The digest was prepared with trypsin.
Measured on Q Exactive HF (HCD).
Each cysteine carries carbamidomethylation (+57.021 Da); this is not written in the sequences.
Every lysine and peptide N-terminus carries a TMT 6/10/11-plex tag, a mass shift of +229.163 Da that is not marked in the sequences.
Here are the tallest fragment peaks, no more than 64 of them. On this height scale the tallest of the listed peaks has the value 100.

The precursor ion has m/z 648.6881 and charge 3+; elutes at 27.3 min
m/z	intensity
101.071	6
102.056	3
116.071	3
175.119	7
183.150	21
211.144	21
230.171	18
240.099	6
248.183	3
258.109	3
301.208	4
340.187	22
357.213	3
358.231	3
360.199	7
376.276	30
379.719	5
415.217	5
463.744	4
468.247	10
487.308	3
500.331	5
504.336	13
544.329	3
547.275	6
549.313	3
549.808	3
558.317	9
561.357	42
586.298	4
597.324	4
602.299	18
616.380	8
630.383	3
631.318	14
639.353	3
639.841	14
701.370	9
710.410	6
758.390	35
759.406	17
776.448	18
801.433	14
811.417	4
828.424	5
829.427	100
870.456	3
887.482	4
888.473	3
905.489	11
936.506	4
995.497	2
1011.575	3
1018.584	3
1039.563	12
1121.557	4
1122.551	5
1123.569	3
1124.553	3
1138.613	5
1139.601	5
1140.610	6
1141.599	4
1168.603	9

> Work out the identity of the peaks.
y1 +K (376.276) | y2 +Q (504.336) | y3 +G (561.357) | y5 +QS (776.448) | y6 +E (905.489) | y7 +L (1018.584) | y8 2+ +P (558.317) | b1 +Q (358.231) | b3 +ED (602.299) | b4 +V (701.370) | b5 +G (758.390) | b6 +A (829.427) | b8 +PL (1039.563) | b9 +E (1168.603) | y2-NH3 (487.308) | y3-NH3 (544.329) | y4-H2O (630.383) | y5-H2O 2+ (379.719) | y6-H2O (887.482) | y8-H2O 2+ (549.313) | y8-NH3 2+ (549.808) | b6-H2O (811.417) | a6 (801.433) | a8 (1011.575) | a9 (1140.610) | internal PL-CO (183.150) | internal PL (211.144) | internal EQ-H2O (240.099) | internal EQ (258.109) | internal PLE (340.187) | internal PLEQ (468.247) | immonium Q (101.071) | immonium E (102.056) | cleaved tag (230.171)

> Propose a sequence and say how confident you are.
{"QEDVGAPLEQSGQK": "almost certain"}

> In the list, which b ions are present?
b1, b3, b4, b5, b6, b8 and b9.